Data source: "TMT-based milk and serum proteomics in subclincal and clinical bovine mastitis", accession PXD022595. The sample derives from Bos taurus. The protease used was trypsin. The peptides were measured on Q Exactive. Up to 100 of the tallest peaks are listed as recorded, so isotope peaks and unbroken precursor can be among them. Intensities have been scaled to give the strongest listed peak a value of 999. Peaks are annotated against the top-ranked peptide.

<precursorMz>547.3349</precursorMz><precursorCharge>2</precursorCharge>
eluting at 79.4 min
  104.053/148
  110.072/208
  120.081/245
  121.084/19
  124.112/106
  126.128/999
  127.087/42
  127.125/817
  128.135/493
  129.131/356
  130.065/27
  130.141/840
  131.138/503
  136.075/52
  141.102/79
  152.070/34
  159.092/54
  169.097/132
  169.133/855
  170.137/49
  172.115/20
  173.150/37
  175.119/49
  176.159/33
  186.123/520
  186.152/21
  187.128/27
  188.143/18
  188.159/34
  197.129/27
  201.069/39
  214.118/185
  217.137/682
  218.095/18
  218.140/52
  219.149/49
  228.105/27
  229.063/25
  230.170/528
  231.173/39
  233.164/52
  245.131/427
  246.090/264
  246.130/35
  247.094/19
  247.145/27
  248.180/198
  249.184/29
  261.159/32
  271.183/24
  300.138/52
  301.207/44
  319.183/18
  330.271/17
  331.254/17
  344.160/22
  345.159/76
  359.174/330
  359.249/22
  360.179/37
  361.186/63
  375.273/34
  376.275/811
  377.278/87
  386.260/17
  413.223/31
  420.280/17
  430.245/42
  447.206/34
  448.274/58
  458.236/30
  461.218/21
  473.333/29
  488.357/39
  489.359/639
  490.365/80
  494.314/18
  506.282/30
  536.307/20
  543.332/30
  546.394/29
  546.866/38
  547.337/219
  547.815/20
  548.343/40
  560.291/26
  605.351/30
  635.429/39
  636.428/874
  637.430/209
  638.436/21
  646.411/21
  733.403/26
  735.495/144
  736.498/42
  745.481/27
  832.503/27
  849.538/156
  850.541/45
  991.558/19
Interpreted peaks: [(376.275, "y1 +K(+229.16)"), (489.359, "y2 +L"), (636.428, "y3 +F"), (735.495, "y4 +V"), (849.538, "y5 +N"), (245.131, "b2 +LM"), (359.174, "b3 +N"), (359.249, "y1-17"), (217.137, "a2"), (547.337, "precursor^2"), (186.123, "int(NV-28)"), (214.118, "int(NV)"), (218.095, "int(MN-28)"), (219.149, "int(VF-28)"), (233.164, "int(FL-28)"), (246.090, "int(MN)"), (247.145, "int(VF)"), (261.159, "int(FL)"), (345.159, "int(MNV)"), (361.186, "int(NVF)"), (104.053, "imm(M)"), (120.081, "imm(F)"), (230.170, "tag ion"), (126.128, "reporter ion"), (127.125, "reporter ion"), (128.135, "reporter ion"), (129.131, "reporter ion"), (130.141, "reporter ion"), (131.138, "reporter ion"), (121.084, "imm(F) iso1"), (187.128, "int(NV-28) iso1"), (218.140, "a2 iso1"), (231.173, "tag ion iso1"), (247.094, "int(MN) iso1"), (360.179, "b3 iso1"), (377.278, "y1 iso1"), (490.365, "y2 iso1"), (637.430, "y3 iso1"), (638.436, "y3 iso2"), (736.498, "y4 iso1"), (850.541, "y5 iso1")]
Match: LMNVFLK(+229.16)
Match confidence: high
Mods: a TMT 6/10/11-plex tag on K7
Bonds covered: 5 of 6
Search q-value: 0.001
From protein: Complement C3 (C3, Q2UVX4)
Neutral mass: 1092.655 Da
Residues whose order the peaks leave open: L1-M2